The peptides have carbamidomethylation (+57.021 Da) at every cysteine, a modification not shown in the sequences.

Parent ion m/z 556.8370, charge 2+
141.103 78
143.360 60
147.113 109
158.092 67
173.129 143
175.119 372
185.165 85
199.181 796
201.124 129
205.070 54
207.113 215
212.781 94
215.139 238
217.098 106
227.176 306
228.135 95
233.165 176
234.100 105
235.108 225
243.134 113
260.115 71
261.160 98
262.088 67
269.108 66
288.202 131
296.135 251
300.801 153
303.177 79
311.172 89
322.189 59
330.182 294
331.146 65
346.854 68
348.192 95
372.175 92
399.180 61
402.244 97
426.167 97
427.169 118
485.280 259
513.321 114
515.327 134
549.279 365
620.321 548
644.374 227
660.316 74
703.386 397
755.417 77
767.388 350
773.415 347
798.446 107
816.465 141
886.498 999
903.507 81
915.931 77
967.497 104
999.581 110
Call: ILLEELVQR
Confidence in the match: 99%
Mods: none | Formula: C50H89N13O15 | Error: -0.6 ppm | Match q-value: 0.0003 | Taxon: Rattus norvegicus | Neutral mass: 1111.659 Da
Fragment matches: 158.092 is y1-NH3+, 175.119 is y1+, 199.181 is a2+, 227.176 is b2+, 303.177 is y2+, 372.175 is internal LEE, 402.244 is y3+, 515.327 is y4+, 644.374 is y5+, 773.415 is y6+, 886.498 is y7+, 999.581 is y8+
Further peaks fit a co-eluting peptide: FSLFAGGM(+15.99)LR, 2+, precursor 557.79. Ions: 235.108 is b2+, 288.202 is y2+, 348.192 is b3+, 549.279 is y5+, 620.321 is y6+, 767.388 is y7+, 967.497 is y9+

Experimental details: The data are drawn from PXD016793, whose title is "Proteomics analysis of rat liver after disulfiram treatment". The sample was taken from Rattus norvegicus. Sample details: strain: Sprague-Dawley; material: liver; treatment: none (standard diet alone); dose: 0 mg/kg body weight; medium: standard diet; time: 12 weeks. Cleaved with trypsin. Instrument: Q Exactive, HCD.